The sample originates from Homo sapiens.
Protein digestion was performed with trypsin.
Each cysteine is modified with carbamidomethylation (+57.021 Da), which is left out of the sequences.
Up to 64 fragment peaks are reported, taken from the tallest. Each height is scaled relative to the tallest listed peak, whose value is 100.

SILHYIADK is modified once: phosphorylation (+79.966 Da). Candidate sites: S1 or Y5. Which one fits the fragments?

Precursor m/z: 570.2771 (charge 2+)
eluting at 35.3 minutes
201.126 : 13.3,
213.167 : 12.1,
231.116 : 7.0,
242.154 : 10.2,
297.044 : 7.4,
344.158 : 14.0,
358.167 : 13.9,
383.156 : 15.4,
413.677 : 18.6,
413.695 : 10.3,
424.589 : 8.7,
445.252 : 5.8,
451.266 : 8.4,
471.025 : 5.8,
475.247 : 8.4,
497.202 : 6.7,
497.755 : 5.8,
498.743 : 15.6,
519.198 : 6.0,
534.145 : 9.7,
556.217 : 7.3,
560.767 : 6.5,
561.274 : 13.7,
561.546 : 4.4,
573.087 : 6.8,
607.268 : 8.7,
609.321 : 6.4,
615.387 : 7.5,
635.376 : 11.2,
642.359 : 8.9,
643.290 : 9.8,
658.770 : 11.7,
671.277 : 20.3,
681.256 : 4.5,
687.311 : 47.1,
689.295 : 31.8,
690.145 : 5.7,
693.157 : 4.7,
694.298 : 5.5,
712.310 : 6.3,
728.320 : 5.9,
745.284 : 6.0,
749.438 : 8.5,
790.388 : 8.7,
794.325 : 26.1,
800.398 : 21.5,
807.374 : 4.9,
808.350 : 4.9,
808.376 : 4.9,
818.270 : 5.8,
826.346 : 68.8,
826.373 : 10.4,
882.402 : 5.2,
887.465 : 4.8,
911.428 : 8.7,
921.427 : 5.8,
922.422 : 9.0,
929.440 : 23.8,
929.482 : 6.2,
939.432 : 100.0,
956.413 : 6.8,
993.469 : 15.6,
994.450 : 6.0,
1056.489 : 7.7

The peptide is SILHY(+79.97)IADK, with the modification on Y5. Y5 fits y5 at 689.295, y6 at 826.346 and y7 at 939.432; the alternative, S1, fails to.

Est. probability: 99%
Assignments:
| m/z | ion |
|---|---|
| 201.13 | b2 |
| 413.68 | y6^2 |
| 451.27 | b4 |
| 561.27 | precursor-18^2 |
| 607.27 | internal ILHY(+79.97) |
| 671.28 | y5-18 |
| 689.30 | y5 |
| 694.30 | b5 |
| 807.37 | b6 |
| 808.35 | y6-18 |
| 808.38 | b6 iso1 |
| 826.35 | y6 |
| 921.43 | y7-18 |
| 922.42 | y7-17 |
| 939.43 | y7 |